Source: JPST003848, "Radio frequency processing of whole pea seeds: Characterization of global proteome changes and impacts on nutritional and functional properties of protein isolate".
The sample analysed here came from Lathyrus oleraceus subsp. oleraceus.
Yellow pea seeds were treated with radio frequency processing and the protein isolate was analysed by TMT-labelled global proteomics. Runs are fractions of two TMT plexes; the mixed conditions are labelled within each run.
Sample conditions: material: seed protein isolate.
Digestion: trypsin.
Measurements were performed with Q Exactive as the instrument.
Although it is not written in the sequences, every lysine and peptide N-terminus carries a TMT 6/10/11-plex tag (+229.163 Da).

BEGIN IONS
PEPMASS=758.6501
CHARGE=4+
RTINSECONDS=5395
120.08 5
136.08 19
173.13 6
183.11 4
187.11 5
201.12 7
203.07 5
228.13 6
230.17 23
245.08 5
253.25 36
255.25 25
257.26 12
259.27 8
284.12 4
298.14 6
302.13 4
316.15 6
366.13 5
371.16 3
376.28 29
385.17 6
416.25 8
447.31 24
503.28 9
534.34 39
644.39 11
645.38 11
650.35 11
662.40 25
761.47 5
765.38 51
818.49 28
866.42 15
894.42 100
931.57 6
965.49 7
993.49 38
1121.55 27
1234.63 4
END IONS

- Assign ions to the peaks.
  - 376.28: y1 +K
- 447.31: y2 +A
- 534.34: y3 +S
- 662.40: y4 +Q
- 761.47: y5 +V
- 818.49: y6 +G
- 931.57: y7 +I
- 416.25: b1 +W
- 503.28: b2 +S
- 650.35: b3 +F
- 765.38: b4 +D
- 894.42: b5 +E
- 993.49: b6 +V
- 1121.55: b7 +Q
- 1234.63: b8 +L
- 644.39: y4-H2O
- 645.38: y4-NH3
- 866.42: a5
- 965.49: a6
- 173.13: LS-CO internal
- 183.11: LS-H2O internal
- 187.11: VS internal
- 201.12: LS internal
- 203.07: SD internal
- 228.13: VQ internal
- 245.08: DE internal
- 284.12: SDV-H2O internal
- 298.14: LSD-H2O internal
- 302.13: SDV internal
- 316.15: LSD internal
- 366.13: SDY internal
- 120.08: imm. F
- 136.08: imm. Y
- 230.17: tag ion

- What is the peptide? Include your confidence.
  WSFDEVQLSDVSLSDYIGVQSAK - confident, 99%